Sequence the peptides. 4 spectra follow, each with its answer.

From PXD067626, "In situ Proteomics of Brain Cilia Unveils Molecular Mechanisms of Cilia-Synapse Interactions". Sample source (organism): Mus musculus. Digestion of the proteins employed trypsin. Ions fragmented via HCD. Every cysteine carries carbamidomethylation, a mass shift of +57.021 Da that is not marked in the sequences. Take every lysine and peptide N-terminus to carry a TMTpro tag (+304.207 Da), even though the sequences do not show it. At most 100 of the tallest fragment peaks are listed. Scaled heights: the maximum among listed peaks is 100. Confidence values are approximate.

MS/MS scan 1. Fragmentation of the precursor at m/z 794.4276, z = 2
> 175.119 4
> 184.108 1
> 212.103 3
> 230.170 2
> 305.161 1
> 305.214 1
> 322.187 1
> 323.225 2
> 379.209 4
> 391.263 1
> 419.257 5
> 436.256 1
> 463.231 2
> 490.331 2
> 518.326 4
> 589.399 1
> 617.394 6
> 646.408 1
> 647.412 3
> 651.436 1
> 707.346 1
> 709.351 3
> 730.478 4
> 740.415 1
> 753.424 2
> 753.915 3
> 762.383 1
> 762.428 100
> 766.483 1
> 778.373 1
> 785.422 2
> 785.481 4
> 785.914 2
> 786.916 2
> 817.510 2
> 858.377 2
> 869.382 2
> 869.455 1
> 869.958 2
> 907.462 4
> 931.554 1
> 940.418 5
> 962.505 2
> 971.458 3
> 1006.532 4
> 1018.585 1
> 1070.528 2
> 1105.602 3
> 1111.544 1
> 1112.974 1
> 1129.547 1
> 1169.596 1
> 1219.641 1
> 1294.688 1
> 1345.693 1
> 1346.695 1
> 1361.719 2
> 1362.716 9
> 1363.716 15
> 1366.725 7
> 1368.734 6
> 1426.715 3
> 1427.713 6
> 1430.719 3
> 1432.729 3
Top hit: NVVLSGGSTM(ox)FR, 0.99
Elemental formula: C62[13C]7H115N17[15N]2O21S | Calculated monoisotopic mass: 1586.8411 Da | Bonds covered: 9 of 11 | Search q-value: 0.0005 | Order not fixed by the main ion series: T9-M10
Assignments: y1 (175.119) | y2 (322.187) | y8 (858.377) | y9 (971.458) | y10 (1070.528) | y11 (1169.596) | b1 (419.257) | b2 (518.326) | b3 (617.394) | b4 (730.478) | b5 (817.510) | b7 (931.554) | b8 (1018.585) | y2-17 (305.161) | y7-64 (707.346) | y9-64 (907.462) | y10-64 (1006.532) | y11-64 (1105.602) | a1 (391.263) | a2 (490.331) | a3 (589.399) | p-64^2 (762.428) | p-18^2 (785.422) | p-17^2 (785.914) | cleaved tag (305.214)

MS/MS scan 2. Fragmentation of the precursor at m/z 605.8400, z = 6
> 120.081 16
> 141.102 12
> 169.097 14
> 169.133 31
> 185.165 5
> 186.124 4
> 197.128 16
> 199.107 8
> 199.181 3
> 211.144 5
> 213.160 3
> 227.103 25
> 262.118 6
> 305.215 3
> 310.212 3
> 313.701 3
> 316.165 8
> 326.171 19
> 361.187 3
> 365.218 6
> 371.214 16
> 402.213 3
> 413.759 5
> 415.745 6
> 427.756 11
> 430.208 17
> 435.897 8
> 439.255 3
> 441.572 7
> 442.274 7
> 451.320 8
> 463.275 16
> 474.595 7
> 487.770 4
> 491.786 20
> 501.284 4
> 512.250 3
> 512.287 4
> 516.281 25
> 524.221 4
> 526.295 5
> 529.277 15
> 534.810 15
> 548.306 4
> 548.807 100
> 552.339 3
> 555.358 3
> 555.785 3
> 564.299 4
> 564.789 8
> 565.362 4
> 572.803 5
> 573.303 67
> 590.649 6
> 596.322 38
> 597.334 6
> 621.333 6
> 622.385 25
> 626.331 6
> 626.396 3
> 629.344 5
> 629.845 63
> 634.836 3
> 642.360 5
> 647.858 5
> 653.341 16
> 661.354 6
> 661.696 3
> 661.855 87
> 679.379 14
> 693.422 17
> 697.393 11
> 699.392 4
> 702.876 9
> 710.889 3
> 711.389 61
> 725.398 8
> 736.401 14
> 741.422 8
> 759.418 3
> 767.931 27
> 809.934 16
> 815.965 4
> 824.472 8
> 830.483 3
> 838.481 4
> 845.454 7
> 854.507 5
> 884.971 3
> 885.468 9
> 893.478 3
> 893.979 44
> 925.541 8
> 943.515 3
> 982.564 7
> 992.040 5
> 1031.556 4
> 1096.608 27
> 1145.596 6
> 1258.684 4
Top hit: HIADLAGNPEVILPVPAFNVINGGSHAGNK, 0.99
Elemental formula: C151[13C]14H263N41[15N]4O46 | Calculated monoisotopic mass: 3628.9975 Da | Bonds covered: 28 of 29 | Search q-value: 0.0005 | Order not fixed by the main ion series: G24-S25
Assignments: y1 (451.320) | y2 (565.362) | y3 (622.385) | y4 (693.422) | y5 (830.483) | y5^2 (415.745) | y7^2 (487.770) | y8 (1031.556) | y8^2 (516.281) | y9 (1145.596) | y9^2 (573.303) | y10 (1258.684) | y10^2 (629.845) | y11^2 (679.379) | y12^2 (736.401) | y13^2 (809.934) | y14^2 (845.454) | y15^2 (893.979) | y15^3 (596.322) | y16^2 (943.515) | y16^3 (629.344) | y17^2 (992.040) | y17^3 (661.696) | y18^3 (699.392) | b1 (442.274) | b2 (555.358) | b3 (626.396) | b3^2 (313.701) | b4 (741.422) | b4^2 (371.214) | b5 (854.507) | b5^2 (427.756) | b6 (925.541) | b6^2 (463.275) | b7 (982.564) | b7^2 (491.786) | b8 (1096.608) | b8^2 (548.807) | b9^2 (597.334) | b10^2 (661.855) | b11^2 (711.389) | b12^2 (767.931) | b13^2 (824.472) | y9-18^2 (564.299) | y9-17^2 (564.789) | y10-17^2 (621.333) | y15-18^2 (884.971) | y15-17^2 (885.468) | b10-17^2 (653.341) | b11-17^2 (702.876) | b12-17^2 (759.418) | b13-17^2 (815.965) | PA-28 internal (141.102) | PA internal (169.097) | PV-28 internal (169.133) | VI-28 internal (185.165) | PV internal (197.128) | PE-28 internal (199.107) | LP internal (211.144) | VI internal (213.160) | PE internal (227.103) | FN internal (262.118) | LPV internal (310.212) | PAF internal (316.165) | PEV internal (326.171) | FNV internal (361.187) | PVPA internal (365.218) | PAFN internal (430.208) | PEVI internal (439.255) | PVPAF internal (512.287) | PAFNV internal (529.277) | PEVIL internal (552.339) | PVPAFN internal (626.331) | PAFNVI internal (642.360) | Imm-F (120.081) | cleaved tag (305.215)

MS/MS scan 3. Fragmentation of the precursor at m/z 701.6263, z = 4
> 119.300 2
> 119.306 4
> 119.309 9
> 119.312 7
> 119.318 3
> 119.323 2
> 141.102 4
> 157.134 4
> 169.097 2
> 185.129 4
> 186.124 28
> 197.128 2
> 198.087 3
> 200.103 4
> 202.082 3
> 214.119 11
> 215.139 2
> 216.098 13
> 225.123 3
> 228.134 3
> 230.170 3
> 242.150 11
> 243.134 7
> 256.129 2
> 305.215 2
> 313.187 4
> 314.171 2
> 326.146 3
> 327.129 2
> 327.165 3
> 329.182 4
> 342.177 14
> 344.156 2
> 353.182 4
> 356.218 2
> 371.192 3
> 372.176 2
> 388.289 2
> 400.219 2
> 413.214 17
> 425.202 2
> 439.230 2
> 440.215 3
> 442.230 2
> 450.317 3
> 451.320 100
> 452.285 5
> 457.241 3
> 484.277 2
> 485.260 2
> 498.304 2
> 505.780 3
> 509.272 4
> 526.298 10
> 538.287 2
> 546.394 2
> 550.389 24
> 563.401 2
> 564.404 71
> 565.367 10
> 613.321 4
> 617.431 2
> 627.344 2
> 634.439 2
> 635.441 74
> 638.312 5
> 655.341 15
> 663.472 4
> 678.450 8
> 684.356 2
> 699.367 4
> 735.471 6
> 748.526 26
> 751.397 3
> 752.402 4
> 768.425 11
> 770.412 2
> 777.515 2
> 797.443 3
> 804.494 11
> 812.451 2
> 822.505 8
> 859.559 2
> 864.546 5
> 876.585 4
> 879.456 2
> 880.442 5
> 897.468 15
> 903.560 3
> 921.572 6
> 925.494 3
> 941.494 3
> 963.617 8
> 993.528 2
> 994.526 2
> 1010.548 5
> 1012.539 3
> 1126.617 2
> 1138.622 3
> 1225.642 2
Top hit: FIIGSVSEDNSEDEISNLVK, 0.99
Elemental formula: C110[13C]14H201N25[15N]4O43 | Calculated monoisotopic mass: 2802.4784 Da | Bonds covered: 11 of 19 | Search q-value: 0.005 | Order not fixed by the main ion series: S7-I15
Assignments: y1 (451.320) | y2 (550.389) | y3 (663.472) | y4 (777.515) | y5 (864.546) | b1 (452.285) | b2 (565.367) | b3 (678.450) | b4 (735.471) | b5 (822.505) | b6 (921.572) | b5-18 (804.494) | b6-18 (903.560) | cleaved tag (305.215)

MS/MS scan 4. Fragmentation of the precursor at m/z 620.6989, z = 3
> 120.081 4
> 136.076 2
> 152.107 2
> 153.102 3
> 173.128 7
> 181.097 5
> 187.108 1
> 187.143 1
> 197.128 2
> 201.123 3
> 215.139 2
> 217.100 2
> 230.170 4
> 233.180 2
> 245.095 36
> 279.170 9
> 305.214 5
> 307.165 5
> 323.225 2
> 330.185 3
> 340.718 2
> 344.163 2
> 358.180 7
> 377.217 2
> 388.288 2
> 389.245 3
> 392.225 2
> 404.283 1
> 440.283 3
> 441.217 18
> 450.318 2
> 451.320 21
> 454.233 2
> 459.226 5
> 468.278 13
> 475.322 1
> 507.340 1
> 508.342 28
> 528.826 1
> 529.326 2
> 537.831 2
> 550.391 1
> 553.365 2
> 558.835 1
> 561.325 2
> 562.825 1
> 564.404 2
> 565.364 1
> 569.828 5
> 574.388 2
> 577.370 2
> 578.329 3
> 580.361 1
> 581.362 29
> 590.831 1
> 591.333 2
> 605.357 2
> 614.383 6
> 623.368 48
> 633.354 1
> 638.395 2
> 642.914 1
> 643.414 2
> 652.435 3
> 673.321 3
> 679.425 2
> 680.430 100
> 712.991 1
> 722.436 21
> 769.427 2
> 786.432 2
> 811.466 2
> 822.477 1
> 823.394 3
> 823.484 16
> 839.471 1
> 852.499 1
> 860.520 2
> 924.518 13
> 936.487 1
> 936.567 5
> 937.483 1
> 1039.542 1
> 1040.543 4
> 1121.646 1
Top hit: YIVPM(ox)ITVDGK, 0.98
Elemental formula: C73[13C]14H144N14[15N]4O23S | Calculated monoisotopic mass: 1859.0724 Da | Bonds covered: 9 of 10 | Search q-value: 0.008 | Order not fixed by the main ion series: P4-M5
Assignments: y1 (451.320) | y2 (508.342) | y3 (623.368) | y4 (722.436) | y5 (823.484) | y6 (936.567) | y8^2 (590.831) | b1 (468.278) | b2 (581.362) | b3 (680.430) | b5 (924.518) | y3-18 (605.357) | y8-64^2 (558.835) | b5-64 (860.520) | a1 (440.283) | a2 (553.365) | a3 (652.435) | TV-28 internal (173.128) | IT-28 internal (187.143) | VP internal (197.128) | TV internal (201.123) | IT internal (215.139) | PM(ox)-28 internal (217.100) | PM(ox) internal (245.095) | VPM(ox) internal (344.163) | PM(ox)I internal (358.180) | PM(ox)IT internal (459.226) | PM(ox)ITVD internal (673.321) | Imm-Y (136.076) | cleaved tag (305.214) | y8^2 13C (591.333)